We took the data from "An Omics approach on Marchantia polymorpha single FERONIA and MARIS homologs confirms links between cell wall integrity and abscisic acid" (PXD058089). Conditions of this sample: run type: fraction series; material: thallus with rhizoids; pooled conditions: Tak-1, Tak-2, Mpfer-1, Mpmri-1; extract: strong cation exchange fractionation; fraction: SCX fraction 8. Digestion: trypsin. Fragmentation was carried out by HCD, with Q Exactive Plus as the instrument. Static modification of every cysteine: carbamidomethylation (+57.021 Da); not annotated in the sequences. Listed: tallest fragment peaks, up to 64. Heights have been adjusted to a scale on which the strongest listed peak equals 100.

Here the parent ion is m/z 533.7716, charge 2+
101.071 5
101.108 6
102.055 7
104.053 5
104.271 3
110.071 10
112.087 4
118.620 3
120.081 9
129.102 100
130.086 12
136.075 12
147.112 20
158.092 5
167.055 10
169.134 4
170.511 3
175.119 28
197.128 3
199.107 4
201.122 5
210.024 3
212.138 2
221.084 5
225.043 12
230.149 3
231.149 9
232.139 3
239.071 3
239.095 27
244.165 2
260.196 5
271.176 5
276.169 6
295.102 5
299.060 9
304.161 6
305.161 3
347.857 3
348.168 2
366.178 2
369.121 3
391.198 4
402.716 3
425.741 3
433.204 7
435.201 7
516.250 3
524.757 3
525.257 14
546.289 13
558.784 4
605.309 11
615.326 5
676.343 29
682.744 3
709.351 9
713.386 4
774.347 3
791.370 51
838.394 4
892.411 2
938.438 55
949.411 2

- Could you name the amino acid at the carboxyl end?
  Arginine, R.

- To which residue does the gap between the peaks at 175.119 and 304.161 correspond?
  The spacing comes out at 129.042. That corresponds to glutamate (E), residue mass 129.043.

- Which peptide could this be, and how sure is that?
  KFDAAVMER (almost certain)

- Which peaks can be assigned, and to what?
  a(1) 101.11, imm E 102.06, imm M 104.05, imm R-NH3 112.09, imm F 120.08, y(1)-NH3 158.09, y(1) 175.12, b(2) 276.17, y(2) 304.16, b(3) 391.20, y(3) 435.20, precursor-NH3++ 525.26, y(5) 605.31, y(6) 676.34, y(7)-NH3 774.35, y(7) 791.37, y(8) 938.44

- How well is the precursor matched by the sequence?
  The computed m/z is 533.7711; the error is therefore +0.9 ppm.

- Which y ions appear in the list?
  y1, y2, y3, y5, y6, y7 and y8.

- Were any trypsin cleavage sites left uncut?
  No cut occurred after K1, so the count is 1.

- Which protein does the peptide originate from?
  Uncharacterized protein (AXG93_1923s1420, A0A176VFL1), residues 328 to 336; it is shared, with other genes numbering 1.